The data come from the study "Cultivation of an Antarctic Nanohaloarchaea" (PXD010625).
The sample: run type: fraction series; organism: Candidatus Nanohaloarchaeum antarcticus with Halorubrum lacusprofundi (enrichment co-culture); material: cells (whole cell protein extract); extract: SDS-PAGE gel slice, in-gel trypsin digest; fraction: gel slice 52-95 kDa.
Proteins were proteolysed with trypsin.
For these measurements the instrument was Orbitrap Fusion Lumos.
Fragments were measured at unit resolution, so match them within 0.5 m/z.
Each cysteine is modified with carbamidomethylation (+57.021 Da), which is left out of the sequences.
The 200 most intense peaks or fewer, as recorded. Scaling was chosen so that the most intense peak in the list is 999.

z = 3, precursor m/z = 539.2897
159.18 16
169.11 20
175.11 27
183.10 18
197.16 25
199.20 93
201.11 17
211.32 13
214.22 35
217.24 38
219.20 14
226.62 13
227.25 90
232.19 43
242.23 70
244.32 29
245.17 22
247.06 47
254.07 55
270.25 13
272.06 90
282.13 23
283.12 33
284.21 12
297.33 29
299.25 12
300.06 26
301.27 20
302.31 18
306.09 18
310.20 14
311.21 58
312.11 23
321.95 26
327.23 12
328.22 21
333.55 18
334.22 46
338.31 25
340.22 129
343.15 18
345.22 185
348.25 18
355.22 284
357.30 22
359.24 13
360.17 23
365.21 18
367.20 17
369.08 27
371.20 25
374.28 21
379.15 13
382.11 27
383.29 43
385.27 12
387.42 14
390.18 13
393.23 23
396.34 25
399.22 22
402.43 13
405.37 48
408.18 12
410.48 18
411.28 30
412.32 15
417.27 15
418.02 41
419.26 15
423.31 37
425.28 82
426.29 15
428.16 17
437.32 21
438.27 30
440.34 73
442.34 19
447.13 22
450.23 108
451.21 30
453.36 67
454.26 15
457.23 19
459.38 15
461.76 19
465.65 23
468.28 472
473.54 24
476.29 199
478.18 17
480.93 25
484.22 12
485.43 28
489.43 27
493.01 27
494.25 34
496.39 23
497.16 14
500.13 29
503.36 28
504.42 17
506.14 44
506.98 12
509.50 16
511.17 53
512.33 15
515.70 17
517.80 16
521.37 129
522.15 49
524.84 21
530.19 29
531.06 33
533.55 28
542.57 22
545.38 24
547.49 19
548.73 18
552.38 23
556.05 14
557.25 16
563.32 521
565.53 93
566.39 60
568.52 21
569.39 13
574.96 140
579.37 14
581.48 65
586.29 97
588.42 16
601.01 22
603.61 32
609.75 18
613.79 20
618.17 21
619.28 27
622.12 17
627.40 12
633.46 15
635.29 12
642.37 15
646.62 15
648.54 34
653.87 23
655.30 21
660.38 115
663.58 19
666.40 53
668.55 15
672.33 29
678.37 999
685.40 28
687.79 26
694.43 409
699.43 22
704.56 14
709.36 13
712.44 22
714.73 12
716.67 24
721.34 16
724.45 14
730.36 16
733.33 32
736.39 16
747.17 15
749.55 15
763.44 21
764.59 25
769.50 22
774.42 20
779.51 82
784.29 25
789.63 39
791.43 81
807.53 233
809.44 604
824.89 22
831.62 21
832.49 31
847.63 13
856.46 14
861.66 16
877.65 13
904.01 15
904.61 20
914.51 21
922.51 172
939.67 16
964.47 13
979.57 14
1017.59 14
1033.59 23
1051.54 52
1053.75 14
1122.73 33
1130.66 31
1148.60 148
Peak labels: y1 +R (175.11), y2 +G (232.19), y3 +I (345.22), y4 +M (476.29), y5 +S (563.32), y6 +D (678.37), y7 +M (809.44), y8 +I (922.51), y9 +E (1051.54), y10 +P (1148.60), y10++ (574.96), b2 +LL (227.25), b3 +Q (355.22), b4 +L (468.28), b5 +P (565.53), b6 +E (694.43), b7 +I (807.53), y6-H2O (660.38), y7-H2O (791.43), a2 (199.20), a7 (779.51)
Plausible peptides: {"LLQLPEIMDSMIGR": "99%"}
Modifications: none; Molecular formula: C70H122N18O21S2; Calculated mass: 1614.8473 Da; Explained intensity: 52%; Bond coverage: 12 of 13; Order taken from the database: none